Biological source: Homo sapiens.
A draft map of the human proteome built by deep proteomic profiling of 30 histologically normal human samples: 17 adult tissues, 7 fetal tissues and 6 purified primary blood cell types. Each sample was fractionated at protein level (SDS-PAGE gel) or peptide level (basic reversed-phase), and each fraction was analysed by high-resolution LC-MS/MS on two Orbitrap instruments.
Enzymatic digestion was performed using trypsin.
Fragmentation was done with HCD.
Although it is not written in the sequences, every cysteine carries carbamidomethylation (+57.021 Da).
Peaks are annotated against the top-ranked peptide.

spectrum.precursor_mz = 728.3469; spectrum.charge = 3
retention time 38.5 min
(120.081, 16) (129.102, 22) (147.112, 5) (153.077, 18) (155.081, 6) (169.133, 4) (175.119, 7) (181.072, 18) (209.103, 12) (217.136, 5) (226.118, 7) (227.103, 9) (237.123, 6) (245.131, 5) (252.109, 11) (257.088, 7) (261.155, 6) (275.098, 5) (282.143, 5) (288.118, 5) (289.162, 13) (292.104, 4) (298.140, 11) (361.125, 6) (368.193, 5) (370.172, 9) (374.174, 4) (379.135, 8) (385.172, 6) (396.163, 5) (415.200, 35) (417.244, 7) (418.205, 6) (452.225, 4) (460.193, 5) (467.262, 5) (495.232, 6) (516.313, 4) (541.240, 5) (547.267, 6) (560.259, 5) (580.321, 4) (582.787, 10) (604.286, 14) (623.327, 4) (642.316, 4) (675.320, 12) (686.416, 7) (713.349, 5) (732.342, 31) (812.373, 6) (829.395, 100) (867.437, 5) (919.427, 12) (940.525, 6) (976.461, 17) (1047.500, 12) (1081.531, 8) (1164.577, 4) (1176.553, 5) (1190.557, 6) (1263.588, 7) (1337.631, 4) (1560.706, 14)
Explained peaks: 120.081 is imm(F) | 153.077 is a1 | 155.081 is PG internal | 175.119 is y1 | 181.072 is b1 | 226.118 is PGA internal | 227.103 is PE internal | 252.109 is b2 | 288.118 is EAS internal | 289.162 is y2 | 298.140 is PEA internal | 385.172 is PEAS internal | 396.163 is b4 | 415.200 is y7++ | 418.205 is y3 | 495.232 is b5 | 541.240 is PGAWE internal | 560.259 is b11-NH3++ | 604.286 is y4 | 623.327 is b6 | 675.320 is y5 | 732.342 is y6 | 812.373 is y7-NH3 | 829.395 is y7 | 976.461 is y8 | 1047.500 is y9 | 1176.553 is y10 | 1560.706 is y14
ID: (carb)-HAGSVKPEASEAFPGAWENR, probability 0.99
PTMs: carbamylation on the N-terminus
Formula: C95H139N29O31
Calculated monoisotopic mass: 2182.0192 Da
Intensity explained: 63%
Protein: Apolipoprotein B receptor (APOBR, Q0VD83)
Species: Homo sapiens
Neutral mass: 2182.019 Da
Residues whose order the peaks leave open: G3-S4, P7-S10